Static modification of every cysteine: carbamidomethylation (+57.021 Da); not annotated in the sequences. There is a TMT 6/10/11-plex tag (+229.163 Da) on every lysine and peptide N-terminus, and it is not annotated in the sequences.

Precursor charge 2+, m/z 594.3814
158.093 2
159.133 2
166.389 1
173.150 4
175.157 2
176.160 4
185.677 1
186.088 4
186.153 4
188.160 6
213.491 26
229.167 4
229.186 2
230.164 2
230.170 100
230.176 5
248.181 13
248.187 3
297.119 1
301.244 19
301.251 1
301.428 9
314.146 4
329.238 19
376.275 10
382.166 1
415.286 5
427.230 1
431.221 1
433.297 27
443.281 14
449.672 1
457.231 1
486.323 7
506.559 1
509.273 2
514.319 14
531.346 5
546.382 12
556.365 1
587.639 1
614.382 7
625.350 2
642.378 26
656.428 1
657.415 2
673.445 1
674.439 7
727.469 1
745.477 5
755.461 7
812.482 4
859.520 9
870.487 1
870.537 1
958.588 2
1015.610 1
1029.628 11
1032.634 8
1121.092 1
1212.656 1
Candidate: VNAQIGK
Confidence: 0.99
Chemical formula: C47[13C]8H96N12[15N]2O14
Mass error: +3.6 ppm
Cleavages seen: 6 of 6
Neutral mass: 1186.748 Da
Stretches of unproven order: none
Ions assigned: 376.275 = y1 +K; 433.297 = y2 +G; 546.382 = y3 +I; 674.439 = y4 +Q; 745.477 = y5 +A; 859.520 = y6 +N; 329.238 = b1 +V; 443.281 = b2 +N; 514.319 = b3 +A; 642.378 = b4 +Q; 755.461 = b5 +I; 812.482 = b6 +G; 656.428 = y4-H2O; 657.415 = y4-NH3; 625.350 = b4-NH3; 301.244 = a1; 415.286 = a2; 486.323 = a3; 614.382 = a4; 727.469 = a5; 158.093 = internal NA-CO; 186.088 = internal NA; 314.146 = internal NAQ; 427.230 = internal NAQI; 230.170 = tag ion

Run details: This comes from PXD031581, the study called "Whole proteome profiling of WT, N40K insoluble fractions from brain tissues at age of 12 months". The sample originates from Mus musculus. Recorded for this sample: run type: fraction series; material: hippocampus; time: 12 months of age; extract: RIPA-insoluble fraction (8 M urea, 2% SDS); tmt mix: wild type and N40K transgenic; fraction: 15. Proteolysis: trypsin. Fragmentation: HCD; instrument: Q Exactive HF.